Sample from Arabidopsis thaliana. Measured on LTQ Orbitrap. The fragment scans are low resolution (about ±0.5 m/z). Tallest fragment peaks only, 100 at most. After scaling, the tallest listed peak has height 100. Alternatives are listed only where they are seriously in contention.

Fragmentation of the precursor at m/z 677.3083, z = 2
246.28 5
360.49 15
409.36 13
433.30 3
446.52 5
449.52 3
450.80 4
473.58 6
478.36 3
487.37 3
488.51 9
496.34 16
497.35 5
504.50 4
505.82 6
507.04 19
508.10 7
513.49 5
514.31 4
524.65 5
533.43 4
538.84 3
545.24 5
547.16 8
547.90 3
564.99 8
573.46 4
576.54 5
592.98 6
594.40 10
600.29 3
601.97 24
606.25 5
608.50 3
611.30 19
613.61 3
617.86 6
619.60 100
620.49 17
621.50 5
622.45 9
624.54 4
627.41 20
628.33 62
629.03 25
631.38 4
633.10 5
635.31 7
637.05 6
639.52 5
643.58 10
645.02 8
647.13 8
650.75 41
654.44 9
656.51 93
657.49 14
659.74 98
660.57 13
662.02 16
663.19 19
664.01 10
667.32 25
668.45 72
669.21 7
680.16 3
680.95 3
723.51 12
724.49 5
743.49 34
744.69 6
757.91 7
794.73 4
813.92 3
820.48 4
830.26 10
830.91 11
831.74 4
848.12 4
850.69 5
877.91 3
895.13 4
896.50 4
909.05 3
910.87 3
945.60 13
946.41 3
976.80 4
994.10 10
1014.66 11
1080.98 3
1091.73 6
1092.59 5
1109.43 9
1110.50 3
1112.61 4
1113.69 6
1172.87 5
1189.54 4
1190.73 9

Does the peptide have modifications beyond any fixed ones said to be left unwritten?
Yes, phosphorylation on S3.

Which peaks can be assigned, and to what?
{"246.28": "y2", "360.49": "y3", "409.36": "b3", "488.51": "y4", "496.34": "a4", "513.49": "b5-H3PO4", "594.40": "b5-NH3", "600.29": "b6-H3PO4", "611.30": "b5", "628.33": "precursor-H3PO4 2+", "639.52": "y6-NH3", "656.51": "y6", "657.49": "y6 isotope", "668.45": "precursor-H2O 2+", "743.49": "y7", "744.69": "y7 isotope", "896.50": "b9-H3PO4", "945.60": "y9", "946.41": "y9 isotope", "1014.66": "y10-H3PO4", "1112.61": "y10", "1189.54": "b11-H2O"}

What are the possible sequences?
QLS(+79.97)DSSPAQNVK
Confidence in the match: 99%